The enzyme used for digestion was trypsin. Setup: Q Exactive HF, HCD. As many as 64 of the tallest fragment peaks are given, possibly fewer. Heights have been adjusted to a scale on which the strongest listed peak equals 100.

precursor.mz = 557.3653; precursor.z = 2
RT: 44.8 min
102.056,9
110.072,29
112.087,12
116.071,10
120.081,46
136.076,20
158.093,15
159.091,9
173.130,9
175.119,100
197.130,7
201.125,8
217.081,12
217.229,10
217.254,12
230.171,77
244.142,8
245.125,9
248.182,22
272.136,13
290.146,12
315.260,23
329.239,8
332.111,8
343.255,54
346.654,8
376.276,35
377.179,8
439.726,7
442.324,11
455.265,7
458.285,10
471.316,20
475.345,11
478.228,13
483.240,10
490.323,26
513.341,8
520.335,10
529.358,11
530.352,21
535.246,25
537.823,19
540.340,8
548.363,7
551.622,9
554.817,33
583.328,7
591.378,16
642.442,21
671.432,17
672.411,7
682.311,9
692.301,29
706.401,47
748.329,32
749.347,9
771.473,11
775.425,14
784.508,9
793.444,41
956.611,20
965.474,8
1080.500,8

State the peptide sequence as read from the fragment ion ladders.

Taking the precursor at m/z 557.3653 with its charge of 2+, we get a neutral mass of 1112.716 Da.

Reading from the C-terminal end, the y series starts at water plus a proton (19.018):
y1 175.119: +156.101 = R
y(n) 672.411: +497.292 = a stretch of undetermined residues
y(n) 771.473: +99.062 = V
From the final y ion to the whole peptide (MH+): 342.25 = L/I with the terminal +229.16

Start at 1.007 (a proton) and follow the b series from the N-terminus:
b1 343.255: +342.248 = L/I with the terminal +229.16
b2 442.324: +99.069 = V
b3 529.358: +87.034 = S
b4 642.442: +113.084 = L/I

The complement of y 175.119 lies 297.17 from b 642.442: a stretch of undetermined residues

What the steps support is (tmt)-LVSL(297.17 Da)R; they leave the rest open. I and L are not distinguished.

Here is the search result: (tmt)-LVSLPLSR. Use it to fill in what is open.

297.17 Da is PLS, whose residues add up to 297.169.
The peptide's calculated mass is 1112.712 Da.

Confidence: 0.95
Ions assigned: 112.087 immonium R-NH3 | 158.093 y1-NH3+ | 175.119 y1+ | 230.171 tag ion | 244.142 y2-H2O+ | 245.125 y2-NH3+ | 315.260 a1+ | 343.255 b1+ | 442.324 b2+ | 455.265 y4-NH3+ | 529.358 b3+ | 548.363 parent-H2O++ | 642.442 b4+ | 672.411 y6+ | 771.473 y7+